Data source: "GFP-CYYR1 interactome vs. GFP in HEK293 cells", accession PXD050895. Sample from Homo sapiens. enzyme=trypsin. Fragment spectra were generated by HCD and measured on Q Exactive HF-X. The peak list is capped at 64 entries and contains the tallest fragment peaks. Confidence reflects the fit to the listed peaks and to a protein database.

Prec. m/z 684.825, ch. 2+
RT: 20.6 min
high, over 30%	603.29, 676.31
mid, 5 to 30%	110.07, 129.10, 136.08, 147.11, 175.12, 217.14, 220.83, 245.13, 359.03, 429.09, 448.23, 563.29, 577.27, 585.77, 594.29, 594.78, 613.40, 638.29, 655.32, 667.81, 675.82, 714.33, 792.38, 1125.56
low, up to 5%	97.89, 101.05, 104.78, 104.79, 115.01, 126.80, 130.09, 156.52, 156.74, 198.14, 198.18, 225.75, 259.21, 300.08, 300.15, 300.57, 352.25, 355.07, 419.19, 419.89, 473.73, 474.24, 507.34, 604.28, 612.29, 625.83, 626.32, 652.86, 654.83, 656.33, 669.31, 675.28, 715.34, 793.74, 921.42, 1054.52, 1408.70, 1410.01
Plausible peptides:
1) GAYREHPYGRY, fairly high
Molecular formula: C62H85N19O17; Matched intensity: 30%; Backbone bonds with an ion: 4 of 10; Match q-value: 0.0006; Source protein: KH domain-containing, RNA-binding, signal transduction-associated protein 1 (KHDRBS1, Q07666); Location: 433-443; Protein's organism: Homo sapiens; Measured neutral mass: 1367.635 Da; Stretches of unproven order: G1-R4, P7-R10
Peak identities:
- immonium H, 110.07
- immonium Y, 136.08
- b4, 448.23
- b5, 577.27
- b10-NH3^2+, 585.77
- b10^2+, 594.29
- y9-NH3^2+, 612.29
- y5-NH3, 638.29
- y5, 655.32
- prec-H2O^2+, 675.82
- prec-NH3^2+, 676.31
- b6, 714.33
- y6, 792.38
- y7, 921.42